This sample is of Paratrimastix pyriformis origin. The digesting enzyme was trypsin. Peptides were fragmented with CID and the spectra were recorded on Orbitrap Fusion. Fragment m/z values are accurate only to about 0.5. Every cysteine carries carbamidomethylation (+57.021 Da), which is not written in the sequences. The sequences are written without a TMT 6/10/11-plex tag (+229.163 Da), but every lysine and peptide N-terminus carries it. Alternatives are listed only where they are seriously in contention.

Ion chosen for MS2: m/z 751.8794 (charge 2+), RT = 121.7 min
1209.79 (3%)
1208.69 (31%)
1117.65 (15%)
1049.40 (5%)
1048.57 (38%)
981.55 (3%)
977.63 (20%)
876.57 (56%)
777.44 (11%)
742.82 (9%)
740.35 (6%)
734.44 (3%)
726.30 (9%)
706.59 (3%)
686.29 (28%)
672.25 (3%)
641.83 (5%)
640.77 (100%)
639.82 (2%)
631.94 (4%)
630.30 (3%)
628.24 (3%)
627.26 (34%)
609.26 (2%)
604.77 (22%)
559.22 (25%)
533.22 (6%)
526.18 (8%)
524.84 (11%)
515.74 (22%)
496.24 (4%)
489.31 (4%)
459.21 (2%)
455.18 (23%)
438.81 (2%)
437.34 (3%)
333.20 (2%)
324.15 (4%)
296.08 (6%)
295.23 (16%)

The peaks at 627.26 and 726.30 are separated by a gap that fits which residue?
Measured gap 99.04 versus residue mass 99.07: a match to valine (V).

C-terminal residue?
Leucine or isoleucine (L/I).

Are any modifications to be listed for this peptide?
No reportable modification.

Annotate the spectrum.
{"295.23": "y2 +YL", "455.18": "y3 +C", "526.18": "y4 +A", "627.26": "y5 +T", "726.30": "y6 +V", "459.21": "b2 +TQ", "630.30": "b4 +GN", "777.44": "b5 +F", "876.57": "b6 +V", "977.63": "b7 +T", "1048.57": "b8 +A", "1208.69": "b9 +C", "437.34": "y3-H2O", "609.26": "y5-H2O", "742.82": "prec-H2O++", "628.24": "y5 isotope", "1049.40": "b8 isotope", "1209.79": "b9 isotope"}

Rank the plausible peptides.
TQGNFVTACYL, probability 0.99

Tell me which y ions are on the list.
y2, y3, y4, y5 and y6.

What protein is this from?
Small ribosomal subunit protein uS5 (PAPYR_3438, A0ABQ9YN29), residues 223 to 233.

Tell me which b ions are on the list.
b2, b4, b5, b6, b7, b8 and b9.